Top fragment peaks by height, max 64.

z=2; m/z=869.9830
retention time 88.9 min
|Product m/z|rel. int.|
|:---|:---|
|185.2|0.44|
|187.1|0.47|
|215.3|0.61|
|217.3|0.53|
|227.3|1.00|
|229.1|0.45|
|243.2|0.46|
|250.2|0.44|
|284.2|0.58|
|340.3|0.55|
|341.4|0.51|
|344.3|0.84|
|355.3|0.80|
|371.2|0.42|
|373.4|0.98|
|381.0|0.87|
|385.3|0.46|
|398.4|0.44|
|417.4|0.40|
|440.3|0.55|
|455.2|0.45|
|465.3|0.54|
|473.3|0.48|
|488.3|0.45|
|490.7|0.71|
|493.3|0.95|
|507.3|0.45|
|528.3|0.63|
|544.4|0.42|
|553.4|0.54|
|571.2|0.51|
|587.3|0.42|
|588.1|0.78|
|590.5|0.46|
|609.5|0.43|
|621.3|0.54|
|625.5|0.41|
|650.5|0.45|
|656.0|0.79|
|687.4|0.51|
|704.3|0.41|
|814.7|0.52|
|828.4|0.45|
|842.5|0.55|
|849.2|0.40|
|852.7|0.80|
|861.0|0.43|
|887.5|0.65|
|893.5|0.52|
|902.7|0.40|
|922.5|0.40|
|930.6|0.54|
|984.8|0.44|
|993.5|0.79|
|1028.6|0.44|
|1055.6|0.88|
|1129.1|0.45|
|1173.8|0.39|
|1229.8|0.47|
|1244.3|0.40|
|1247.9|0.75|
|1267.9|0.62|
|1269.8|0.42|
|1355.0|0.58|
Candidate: ALTVSPDQVLQLTPEK [90%]
Modified residues: none
Chemical formula: C77H131N19O26
Order taken from the database: A1-L2, T3-V4, P6-D7, Q8-Q11, L12-T13, P14-K16
Peak annotations:
mz,ion
185.2,b2
373.4,y3
385.3,b4
587.3,y5
861.0,prec-H2O++
1055.6,y9
1267.9,y11
1355.0,y12

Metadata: The digestion used trypsin. Which fragmentation method? HCD. Expect fragment mass errors of up to 0.5 m/z.